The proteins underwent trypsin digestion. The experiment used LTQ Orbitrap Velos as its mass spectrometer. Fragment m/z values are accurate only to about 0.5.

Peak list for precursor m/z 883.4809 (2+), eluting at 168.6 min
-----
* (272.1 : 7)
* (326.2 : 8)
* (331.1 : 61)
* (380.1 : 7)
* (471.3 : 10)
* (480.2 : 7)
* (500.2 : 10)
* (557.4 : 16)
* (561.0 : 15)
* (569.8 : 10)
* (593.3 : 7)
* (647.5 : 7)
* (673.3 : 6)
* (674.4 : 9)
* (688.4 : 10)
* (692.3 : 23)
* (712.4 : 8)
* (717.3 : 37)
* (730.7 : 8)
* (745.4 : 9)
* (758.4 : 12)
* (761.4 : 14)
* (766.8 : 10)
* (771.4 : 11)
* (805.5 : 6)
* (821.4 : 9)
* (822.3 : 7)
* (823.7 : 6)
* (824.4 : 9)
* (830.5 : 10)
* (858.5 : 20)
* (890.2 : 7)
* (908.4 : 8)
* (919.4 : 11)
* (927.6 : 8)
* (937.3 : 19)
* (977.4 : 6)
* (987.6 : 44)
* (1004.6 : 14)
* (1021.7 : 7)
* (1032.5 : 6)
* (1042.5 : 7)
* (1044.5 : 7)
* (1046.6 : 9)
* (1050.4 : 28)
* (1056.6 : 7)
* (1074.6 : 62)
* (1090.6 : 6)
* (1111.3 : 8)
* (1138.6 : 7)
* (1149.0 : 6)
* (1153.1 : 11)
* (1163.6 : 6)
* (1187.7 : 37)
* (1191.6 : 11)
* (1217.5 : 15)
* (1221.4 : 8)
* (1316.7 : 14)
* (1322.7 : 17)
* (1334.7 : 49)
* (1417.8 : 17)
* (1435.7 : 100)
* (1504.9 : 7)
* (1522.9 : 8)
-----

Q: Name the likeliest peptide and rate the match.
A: C(cam)AVTFLSESTLLLSPK - high

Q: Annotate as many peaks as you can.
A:
331.1 → y(3) or b(3)
557.4 → y(5)
674.4 → b(6)-H2O
692.3 → b(6)
761.4 → b(7)-H2O
771.4 → y(7)
858.5 → y(8)
908.4 → b(8)
977.4 → b(9)-H2O
987.6 → y(9)
1056.6 → y(10)-H2O
1074.6 → y(10)
1187.7 → y(11)
1191.6 → b(11)-H2O
1316.7 → y(12)-H2O
1322.7 → b(12)
1334.7 → y(12)
1417.8 → y(13)-H2O or b(13)-H2O
1435.7 → y(13) or b(13)
1504.9 → b(14)-H2O
1522.9 → b(14)